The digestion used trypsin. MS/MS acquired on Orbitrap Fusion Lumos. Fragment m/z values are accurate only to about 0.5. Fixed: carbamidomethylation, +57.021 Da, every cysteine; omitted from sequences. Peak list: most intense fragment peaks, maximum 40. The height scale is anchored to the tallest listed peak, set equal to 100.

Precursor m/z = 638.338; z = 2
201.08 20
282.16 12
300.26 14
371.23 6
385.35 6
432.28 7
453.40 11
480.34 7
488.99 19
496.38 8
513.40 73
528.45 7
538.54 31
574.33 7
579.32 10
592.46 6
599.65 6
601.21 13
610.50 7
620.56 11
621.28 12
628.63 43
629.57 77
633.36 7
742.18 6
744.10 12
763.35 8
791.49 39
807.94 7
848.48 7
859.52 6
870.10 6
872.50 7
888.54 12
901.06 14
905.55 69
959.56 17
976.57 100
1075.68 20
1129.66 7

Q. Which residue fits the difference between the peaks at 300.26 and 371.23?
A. It works out to 70.97, which fits alanine (A) (residue mass 71.04).

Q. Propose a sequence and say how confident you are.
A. EAVANYDPIRK, firm

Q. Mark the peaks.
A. {"y8+": 976.57, "precursor-H2O++": 629.57, "y4+": 513.40, "y7+": 905.55, "y6+": 791.49, "y9++": 538.54, "b2+": 201.08, "y9+": 1075.68, "y8++": 488.99, "y8-NH3+": 959.56, "b3+": 300.26, "b3-H2O+": 282.16, "y7-NH3+": 888.54, "y7++": 453.40, "b7+": 763.35, "y4-NH3+": 496.38, "y5-H2O+": 610.50, "b4+": 371.23}

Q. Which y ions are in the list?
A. y4, y6, y7, y8 and y9.